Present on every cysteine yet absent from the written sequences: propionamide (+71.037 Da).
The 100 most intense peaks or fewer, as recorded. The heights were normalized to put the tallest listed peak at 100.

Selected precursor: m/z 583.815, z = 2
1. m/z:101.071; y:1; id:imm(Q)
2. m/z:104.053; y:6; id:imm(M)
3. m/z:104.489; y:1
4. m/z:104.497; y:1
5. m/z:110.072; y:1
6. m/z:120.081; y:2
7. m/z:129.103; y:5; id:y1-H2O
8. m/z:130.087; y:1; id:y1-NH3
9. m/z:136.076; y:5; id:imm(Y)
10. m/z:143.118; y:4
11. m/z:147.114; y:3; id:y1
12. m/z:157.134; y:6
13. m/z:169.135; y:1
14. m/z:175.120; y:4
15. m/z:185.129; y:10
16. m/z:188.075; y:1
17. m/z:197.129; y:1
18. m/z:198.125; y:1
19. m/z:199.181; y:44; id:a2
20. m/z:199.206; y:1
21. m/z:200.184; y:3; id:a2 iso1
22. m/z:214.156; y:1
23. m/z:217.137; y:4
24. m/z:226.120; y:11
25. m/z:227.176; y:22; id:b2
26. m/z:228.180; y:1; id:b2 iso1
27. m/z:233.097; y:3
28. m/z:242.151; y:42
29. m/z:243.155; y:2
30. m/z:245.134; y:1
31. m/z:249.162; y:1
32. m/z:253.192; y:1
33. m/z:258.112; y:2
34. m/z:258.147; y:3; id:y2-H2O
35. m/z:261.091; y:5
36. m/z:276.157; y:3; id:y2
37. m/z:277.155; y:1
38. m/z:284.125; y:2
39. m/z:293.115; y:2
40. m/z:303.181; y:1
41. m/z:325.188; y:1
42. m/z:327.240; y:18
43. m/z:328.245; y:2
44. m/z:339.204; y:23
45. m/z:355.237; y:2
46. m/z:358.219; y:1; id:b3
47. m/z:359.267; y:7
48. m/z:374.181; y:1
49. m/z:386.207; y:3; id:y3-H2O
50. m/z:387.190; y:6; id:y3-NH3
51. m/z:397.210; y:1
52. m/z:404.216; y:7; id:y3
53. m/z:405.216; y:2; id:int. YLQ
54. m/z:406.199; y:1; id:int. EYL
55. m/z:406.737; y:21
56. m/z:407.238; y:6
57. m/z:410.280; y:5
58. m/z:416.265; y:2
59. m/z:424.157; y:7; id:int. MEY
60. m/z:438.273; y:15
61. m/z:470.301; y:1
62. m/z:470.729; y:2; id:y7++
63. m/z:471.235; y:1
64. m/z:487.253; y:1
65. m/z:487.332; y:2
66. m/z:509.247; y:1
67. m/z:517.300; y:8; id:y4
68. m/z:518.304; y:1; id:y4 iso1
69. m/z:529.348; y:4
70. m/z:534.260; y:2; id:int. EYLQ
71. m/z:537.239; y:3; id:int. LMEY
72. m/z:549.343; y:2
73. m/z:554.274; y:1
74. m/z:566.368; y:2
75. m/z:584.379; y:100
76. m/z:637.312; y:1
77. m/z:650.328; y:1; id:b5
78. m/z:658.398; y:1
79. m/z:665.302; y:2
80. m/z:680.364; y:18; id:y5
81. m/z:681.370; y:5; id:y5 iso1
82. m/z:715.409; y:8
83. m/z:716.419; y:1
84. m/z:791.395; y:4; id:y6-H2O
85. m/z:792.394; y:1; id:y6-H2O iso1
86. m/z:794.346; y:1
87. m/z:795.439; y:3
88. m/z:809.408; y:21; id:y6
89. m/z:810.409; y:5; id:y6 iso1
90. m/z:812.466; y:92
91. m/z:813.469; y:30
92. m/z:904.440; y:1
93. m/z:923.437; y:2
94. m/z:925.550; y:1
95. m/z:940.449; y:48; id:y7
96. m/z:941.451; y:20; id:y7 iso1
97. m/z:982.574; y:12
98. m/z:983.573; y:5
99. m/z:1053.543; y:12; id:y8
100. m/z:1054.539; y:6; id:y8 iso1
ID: LLMEYLQEK [0.99]
Modifications: none | Theoretical neutral mass: 1165.6053 Da | Intensity explained: 36% | Backbone bonds with an ion: 8 of 8 | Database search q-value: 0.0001 | Protein: C_GCAxxG_C_C family probable redox protein (SAMN02745219_02990, A0A1M6KWE7) | Observed mass: 1165.615 Da | Residues the ladder does not order: none
Probable second peptide in the scan: LAGLPGEILQR, charge 2, m/z 583.85; its peaks: y1 = 175.120 | b2 = 185.129 | b3 = 242.151 | y2 = 303.181 | b4 = 355.237 | y3 = 416.265 | y4 = 529.348 | y6 = 715.409 | y7 = 812.466 | y8 = 925.550 | y9 = 982.574

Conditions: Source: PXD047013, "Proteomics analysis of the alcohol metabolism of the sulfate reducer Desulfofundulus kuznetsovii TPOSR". The origin of the sample is Desulfofundulus sp. TPOSR. Sample details: strain: TPOSR (DSM 110707); genome: GCF_011393055.1; material: cells; treatment: lactate (20 mM) as electron donor; time: mid-exponential phase. Protease for the digest: trypsin. Which instrument and fragmentation? Orbitrap Exploris 480 and HCD.